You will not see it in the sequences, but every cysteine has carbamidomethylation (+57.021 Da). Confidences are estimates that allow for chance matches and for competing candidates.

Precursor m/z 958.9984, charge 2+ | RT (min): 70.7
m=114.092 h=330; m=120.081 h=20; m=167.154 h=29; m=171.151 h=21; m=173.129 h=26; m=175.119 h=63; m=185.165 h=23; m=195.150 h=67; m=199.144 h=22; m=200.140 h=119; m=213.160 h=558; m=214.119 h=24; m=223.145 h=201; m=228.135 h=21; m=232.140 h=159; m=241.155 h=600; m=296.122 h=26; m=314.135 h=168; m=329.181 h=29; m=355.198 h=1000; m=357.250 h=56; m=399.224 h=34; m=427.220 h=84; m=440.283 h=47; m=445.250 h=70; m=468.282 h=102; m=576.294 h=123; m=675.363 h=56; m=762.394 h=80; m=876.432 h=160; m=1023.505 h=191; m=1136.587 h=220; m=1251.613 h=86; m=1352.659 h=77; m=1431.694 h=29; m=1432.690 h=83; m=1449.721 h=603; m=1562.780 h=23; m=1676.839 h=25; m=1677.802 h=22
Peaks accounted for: a(1) (114.092), immonium F (120.081), y(1) (175.119), internal NL-CO (200.140), a(2) (213.160), internal VN (214.119), b(2)-H2O (223.145), internal NL (228.135), y(2) (232.140), b(2) (241.155), internal PTD-H2O (296.122), internal PTD (314.135), b(3) (355.198), internal LPTD (427.220), y(4) (445.250), b(4) (468.282), y(5) (576.294), y(6) (675.363), y(7) (762.394), y(8) (876.432), y(9) (1023.505), y(10) (1136.587), y(11) (1251.613), y(12) (1352.659), y(13)-H2O (1431.694), y(13)-NH3 (1432.690), y(13) (1449.721), y(15) (1676.839)
Candidates, best first:
- (ac)-VVNLPTDLFNSVMNVGR - high, 99%
Modified residues: acetylation on the N-terminus; Elemental formula: C84H137N23O26S; Cleavages seen: 14 of 16; Precursor neutral mass: 1915.982 Da; Stretches of unproven order: V1-V2, N14-V15

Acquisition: The sample material stems from Homo sapiens. Sample conditions: material: ejaculated spermatozoa. Digestion protease: trypsin. Fragment ions were generated by HCD.